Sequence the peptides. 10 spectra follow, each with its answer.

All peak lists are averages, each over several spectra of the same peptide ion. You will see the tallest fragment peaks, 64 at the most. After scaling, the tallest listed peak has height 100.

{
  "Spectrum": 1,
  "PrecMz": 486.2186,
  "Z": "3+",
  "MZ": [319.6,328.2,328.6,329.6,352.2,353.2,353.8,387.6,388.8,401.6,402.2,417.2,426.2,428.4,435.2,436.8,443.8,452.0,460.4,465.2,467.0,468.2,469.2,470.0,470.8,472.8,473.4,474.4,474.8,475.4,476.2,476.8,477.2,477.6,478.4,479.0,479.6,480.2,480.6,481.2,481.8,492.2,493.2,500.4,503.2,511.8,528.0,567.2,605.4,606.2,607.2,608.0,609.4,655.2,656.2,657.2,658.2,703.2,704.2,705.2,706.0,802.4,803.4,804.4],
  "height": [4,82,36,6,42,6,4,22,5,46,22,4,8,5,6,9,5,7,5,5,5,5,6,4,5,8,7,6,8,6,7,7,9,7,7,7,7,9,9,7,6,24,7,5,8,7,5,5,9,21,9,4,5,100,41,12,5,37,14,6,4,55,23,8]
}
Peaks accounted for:
435.2: y3 +QC(cam)K
492.2: y4 +G
655.2: y5 +Y
328.2: y5^2+
426.2: y7^2+ +PV
606.2: b5
703.2: b6 +P
352.2: b6^2+
802.4: b7 +V
401.6: b7^2+
480.2: precursor-H2O^3+
493.2: y4 isotope
607.2: b5 isotope
656.2: y5 isotope
704.2: b6 isotope
803.4: b7 isotope
Proposed peptides:
1. SPEEYPVYGQC(cam)K - very likely
Modifications: carbamidomethylation on C11 | Order not fixed by the main ion series: S1-Y5, Q10-K12

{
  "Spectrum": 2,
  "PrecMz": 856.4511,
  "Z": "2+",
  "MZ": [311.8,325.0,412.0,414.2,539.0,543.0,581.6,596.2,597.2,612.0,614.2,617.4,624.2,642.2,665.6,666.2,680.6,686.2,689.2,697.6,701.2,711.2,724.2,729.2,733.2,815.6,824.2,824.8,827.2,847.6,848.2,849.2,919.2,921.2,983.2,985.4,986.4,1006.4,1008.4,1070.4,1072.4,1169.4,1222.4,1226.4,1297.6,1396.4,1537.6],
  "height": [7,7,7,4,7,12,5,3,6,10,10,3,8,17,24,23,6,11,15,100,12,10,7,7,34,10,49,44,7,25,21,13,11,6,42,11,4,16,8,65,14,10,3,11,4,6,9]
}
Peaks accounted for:
539.0: y4
686.2: y5 +M(ox)
983.2: y8 +PTV
1070.4: y9 +S
1169.4: y10 +V
1226.4: y11 +G
1297.6: y12 +A
697.6: y13^2+ +P
733.2: y14^2+ +A
543.0: b6
642.2: b7 +V
729.2: b8 +S
1537.6: b15
724.2: y14-H2O^2+
624.2: b7-H2O
711.2: b8-H2O
1008.4: b11-H2O
614.2: a7
701.2: a8
847.6: precursor-H2O^2+
Proposed peptides:
1. VFAPAGVSPTVM(ox)NLHR - near certain
Modifications: oxidation on M12 | Order not fixed by the main ion series: V1-F2, P9-V11, N13-H15

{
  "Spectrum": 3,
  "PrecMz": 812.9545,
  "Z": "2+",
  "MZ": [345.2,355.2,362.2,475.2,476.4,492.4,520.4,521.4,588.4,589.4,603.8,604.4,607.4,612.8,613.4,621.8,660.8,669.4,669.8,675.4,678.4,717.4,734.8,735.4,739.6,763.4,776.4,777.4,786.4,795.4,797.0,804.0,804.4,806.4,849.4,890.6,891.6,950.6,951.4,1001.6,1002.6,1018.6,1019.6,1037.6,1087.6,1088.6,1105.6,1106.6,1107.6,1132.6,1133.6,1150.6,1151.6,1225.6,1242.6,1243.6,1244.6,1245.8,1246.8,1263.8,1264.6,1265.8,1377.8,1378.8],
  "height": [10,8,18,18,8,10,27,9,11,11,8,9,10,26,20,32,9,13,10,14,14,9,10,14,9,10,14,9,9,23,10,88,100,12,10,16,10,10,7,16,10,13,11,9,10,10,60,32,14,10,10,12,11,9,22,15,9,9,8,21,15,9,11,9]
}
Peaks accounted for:
362.2: y3 +NTK
475.2: y4 +L
588.4: y5 +L
675.4: y6 +S
776.4: y7 +T
890.6: y8 +N
1018.6: y9 +Q
1105.6: y10 +S
1242.6: y11 +H
621.8: y11^2+
678.4: y12^2+ +L
763.4: y14^2+ +GL
520.4: b5
607.4: b6 +S
735.4: b7 +Q
849.4: b8 +N
950.6: b9 +T
1037.6: b10 +S
1150.6: b11 +L
1263.8: b12 +L
1377.8: b13 +N
345.2: y3-NH3
1087.6: y10-H2O
1088.6: y10-NH3
1225.6: y11-NH3
717.4: b7-H2O
1132.6: b11-H2O
355.2: a4
492.4: a5
804.4: precursor-H2O^2+
521.4: b5 isotope
777.4: y7 isotope
891.6: y8 isotope
951.4: b9 isotope
1019.6: y9 isotope
1106.6: y10 isotope
1151.6: b11 isotope
1243.6: y11 isotope
1378.8: b13 isotope
Proposed peptides:
1. VGLLHSQNTSLLNTK - near certain
Modifications: none | Order not fixed by the main ion series: G2-L3, T14-K15

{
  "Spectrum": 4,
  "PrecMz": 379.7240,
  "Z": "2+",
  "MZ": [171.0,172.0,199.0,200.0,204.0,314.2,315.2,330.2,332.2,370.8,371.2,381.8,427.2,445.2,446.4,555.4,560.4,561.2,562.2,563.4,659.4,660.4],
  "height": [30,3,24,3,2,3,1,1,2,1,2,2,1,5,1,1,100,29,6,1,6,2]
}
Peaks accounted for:
445.2: y4
560.4: y5 +D
659.4: y6 +V
199.0: b2 +VV
171.0: a2
446.4: y4 isotope
660.4: y6 isotope
Proposed peptides:
1. VVDLQGK - near certain
Modifications: none | Order not fixed by the main ion series: L4-K7

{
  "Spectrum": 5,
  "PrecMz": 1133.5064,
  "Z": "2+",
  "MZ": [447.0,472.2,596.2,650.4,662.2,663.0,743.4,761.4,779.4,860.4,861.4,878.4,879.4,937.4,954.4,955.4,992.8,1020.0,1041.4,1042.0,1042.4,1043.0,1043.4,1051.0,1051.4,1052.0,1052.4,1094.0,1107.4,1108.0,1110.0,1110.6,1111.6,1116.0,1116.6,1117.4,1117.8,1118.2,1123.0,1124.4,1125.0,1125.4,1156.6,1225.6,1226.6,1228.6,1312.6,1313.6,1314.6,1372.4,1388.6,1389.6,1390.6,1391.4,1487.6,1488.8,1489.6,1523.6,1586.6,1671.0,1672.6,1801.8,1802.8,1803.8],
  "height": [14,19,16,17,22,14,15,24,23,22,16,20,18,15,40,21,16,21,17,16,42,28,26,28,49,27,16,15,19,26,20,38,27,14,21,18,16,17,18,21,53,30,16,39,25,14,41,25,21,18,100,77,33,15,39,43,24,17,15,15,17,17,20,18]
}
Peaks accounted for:
596.2: y5
743.4: y6 +F
954.4: y8 +PN
1110.6: y9 +R
1225.6: y10 +D
1388.6: y11 +Y
1487.6: y12 +V
1586.6: y13 +V
779.4: b7
878.4: b8 +V
1041.4: b9 +Y
1156.6: b10 +D
1312.6: b11 +R
1523.6: b13 +PN
1801.8: b15 +FM
1051.4: b18^2+ +GNQ
937.4: y8-NH3
662.2: b6-H2O
761.4: b7-H2O
860.4: b8-H2O
1124.4: precursor-H2O^2+
955.4: y8 isotope
1111.6: y9 isotope
1226.6: y10 isotope
1313.6: b11 isotope
1389.6: y11 isotope
1802.8: b15 isotope
Proposed peptides:
1. VESGC(cam)FVVYDRPNFMGNQF - near certain
Modifications: carbamidomethylation on C5 | Order not fixed by the main ion series: V1-F6, P12-N13, G16-Q18

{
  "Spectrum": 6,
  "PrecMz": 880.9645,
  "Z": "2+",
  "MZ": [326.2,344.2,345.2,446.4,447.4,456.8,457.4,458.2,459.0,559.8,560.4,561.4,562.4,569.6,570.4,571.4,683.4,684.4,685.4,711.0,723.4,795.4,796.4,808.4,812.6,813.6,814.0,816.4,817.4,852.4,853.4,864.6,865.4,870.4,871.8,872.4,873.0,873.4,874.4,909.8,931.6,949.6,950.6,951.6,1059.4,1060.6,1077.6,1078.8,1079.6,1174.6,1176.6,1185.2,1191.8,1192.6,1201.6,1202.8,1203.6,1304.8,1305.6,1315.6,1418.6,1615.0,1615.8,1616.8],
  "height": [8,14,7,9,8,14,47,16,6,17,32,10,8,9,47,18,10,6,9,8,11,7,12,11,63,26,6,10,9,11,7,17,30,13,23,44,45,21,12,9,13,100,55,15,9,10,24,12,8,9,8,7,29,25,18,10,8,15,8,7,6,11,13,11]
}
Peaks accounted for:
446.4: y3 +WLK
560.4: y4 +N
723.4: y5 +Y
852.4: y6 +E
949.6: y7 +P
1077.6: y8 +Q
1191.8: y9 +N
1304.8: y10 +I
344.2: b3 +(ac)-STL
457.4: b4 +L
570.4: b5 +I
812.6: b7 +NQ
909.8: b8 +P
1201.6: b10 +EY
1315.6: b11 +N
931.6: y7-H2O
1060.6: y8-NH3
1174.6: y9-NH3
326.2: b3-H2O
795.4: b7-NH3
1615.0: b13 or y13-NH3
872.4: precursor-H2O^2+
458.2: b4 isotope
561.4: y4 isotope
571.4: b5 isotope
813.6: b7 isotope
853.4: y6 isotope
950.6: y7 isotope
Proposed peptides:
1. (ac)-STLLINQPEYNWLK - near certain
Modifications: acetylation on the N-terminus | Order not fixed by the main ion series: S1-L3, W12-K14

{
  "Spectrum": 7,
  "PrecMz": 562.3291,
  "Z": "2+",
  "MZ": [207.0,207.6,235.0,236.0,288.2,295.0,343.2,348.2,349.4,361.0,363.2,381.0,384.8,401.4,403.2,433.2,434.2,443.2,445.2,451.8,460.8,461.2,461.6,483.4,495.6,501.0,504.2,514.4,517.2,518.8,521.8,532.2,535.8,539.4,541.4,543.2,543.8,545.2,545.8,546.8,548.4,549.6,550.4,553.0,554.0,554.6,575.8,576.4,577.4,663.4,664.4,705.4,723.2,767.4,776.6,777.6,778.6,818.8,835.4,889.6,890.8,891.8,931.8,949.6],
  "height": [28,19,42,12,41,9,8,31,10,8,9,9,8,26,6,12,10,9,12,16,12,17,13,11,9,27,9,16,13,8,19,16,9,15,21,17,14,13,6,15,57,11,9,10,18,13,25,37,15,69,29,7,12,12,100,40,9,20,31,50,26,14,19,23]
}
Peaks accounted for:
288.2: y2 +LR
401.4: y3 +L
548.4: y4 +F
663.4: y5 +D
776.6: y6 +L
889.6: y7 +L
518.8: y8^2+ +F
235.0: b2 +SF
348.2: b3 +L
576.4: b5 +LD
949.6: b8 +FLL
705.4: b6-H2O
549.6: y4 isotope
577.4: b5 isotope
664.4: y5 isotope
777.6: y6 isotope
Proposed peptides:
1. SFLLDFLLR - near certain
Modifications: none | Order not fixed by the main ion series: none

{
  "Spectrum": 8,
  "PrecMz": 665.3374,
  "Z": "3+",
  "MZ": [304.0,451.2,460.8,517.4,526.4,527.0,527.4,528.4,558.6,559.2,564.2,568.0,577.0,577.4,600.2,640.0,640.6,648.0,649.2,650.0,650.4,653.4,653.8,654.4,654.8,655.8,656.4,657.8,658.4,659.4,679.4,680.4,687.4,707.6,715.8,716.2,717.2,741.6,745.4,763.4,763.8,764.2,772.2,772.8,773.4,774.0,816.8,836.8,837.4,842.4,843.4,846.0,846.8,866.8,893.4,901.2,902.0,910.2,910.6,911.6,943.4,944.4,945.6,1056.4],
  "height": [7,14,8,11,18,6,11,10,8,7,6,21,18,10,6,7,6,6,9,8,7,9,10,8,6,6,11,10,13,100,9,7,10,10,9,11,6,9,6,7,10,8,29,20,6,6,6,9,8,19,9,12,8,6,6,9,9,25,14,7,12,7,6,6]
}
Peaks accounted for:
304.0: y2 +ER
451.2: y3 +F
564.2: y4 +L
679.4: y5 +D
842.4: y6 +Y
943.4: y7 +T
1056.4: y8 +L
656.4: y11^2+ +VGV
526.4: b12^2+
577.0: b13^2+ +T
658.4: b14^2+ +Y
716.2: b15^2+ +D
772.8: b16^2+ +L
846.0: b17^2+ +F
910.6: b18^2+ +E
460.8: b11-H2O^2+
517.4: b12-H2O^2+
568.0: b13-H2O^2+
659.4: precursor-H2O^3+
843.4: y6 isotope
944.4: y7 isotope
Proposed peptides:
1. SAAHATGSVGVLTYDLFER - near certain
Modifications: none | Order not fixed by the main ion series: S1-S8, V9-V11

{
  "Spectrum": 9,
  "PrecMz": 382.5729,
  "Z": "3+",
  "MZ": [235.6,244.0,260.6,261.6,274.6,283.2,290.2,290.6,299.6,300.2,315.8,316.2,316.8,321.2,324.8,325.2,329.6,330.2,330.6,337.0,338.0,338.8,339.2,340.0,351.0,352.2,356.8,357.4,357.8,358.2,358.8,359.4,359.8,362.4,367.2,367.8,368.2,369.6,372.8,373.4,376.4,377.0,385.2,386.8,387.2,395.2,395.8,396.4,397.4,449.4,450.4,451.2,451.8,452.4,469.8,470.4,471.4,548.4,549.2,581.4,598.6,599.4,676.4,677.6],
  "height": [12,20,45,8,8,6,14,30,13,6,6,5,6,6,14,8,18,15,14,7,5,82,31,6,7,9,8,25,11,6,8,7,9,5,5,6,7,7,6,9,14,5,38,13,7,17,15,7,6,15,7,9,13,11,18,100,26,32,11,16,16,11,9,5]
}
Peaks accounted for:
357.4: y3 +IPK
470.4: y4 +L
598.6: y5 +Q
352.2: b3 +THL
449.4: b4 +P
548.4: b5 +V
676.4: b6 +Q
338.8: b6^2+
451.8: b8^2+ +LI
471.4: y4 isotope
677.6: b6 isotope
Proposed peptides:
1. THLPVQLIPK - near certain
Modifications: none | From protein: Cytosolic sulfotransferase 1 (sult1st1, Q6PH37) | Residues: 112-121 | Order not fixed by the main ion series: T1-L3, P9-K10

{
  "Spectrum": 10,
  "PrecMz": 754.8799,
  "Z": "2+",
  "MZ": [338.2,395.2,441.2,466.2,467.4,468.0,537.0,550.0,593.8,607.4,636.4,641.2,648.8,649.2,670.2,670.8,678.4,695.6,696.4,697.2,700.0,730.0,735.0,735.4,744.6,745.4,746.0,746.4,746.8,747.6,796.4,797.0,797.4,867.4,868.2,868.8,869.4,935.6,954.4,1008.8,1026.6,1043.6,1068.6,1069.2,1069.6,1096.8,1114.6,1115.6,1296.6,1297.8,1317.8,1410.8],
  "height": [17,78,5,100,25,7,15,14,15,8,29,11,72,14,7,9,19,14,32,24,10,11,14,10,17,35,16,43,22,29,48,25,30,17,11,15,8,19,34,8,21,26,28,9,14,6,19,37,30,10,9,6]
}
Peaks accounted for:
338.2: y2 +YR
395.2: y3 +G
466.2: y4 +A
636.4: y6 +GI
796.4: y7 +C(cam)
867.4: y8 +A
954.4: y9 +S
1068.6: y10 +N
1296.6: y12 +VE
648.8: y12^2+
441.2: b4
1043.6: b10
1114.6: b11 +A
1026.6: b10-NH3
696.4: b7-NH3 or y13-H2O^2+
745.4: precursor-H2O^2+
467.4: y4 isotope
Proposed peptides:
1. VLVENSAC(cam)GIAGYR - near certain
Modifications: carbamidomethylation on C8 | Order not fixed by the main ion series: V1-L2, V3-E4, G9-I10, Y13-R14

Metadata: Sample organism: Danio rerio. The spectra were recorded with CID fragmentation. Fragment tolerance: 0.5 m/z.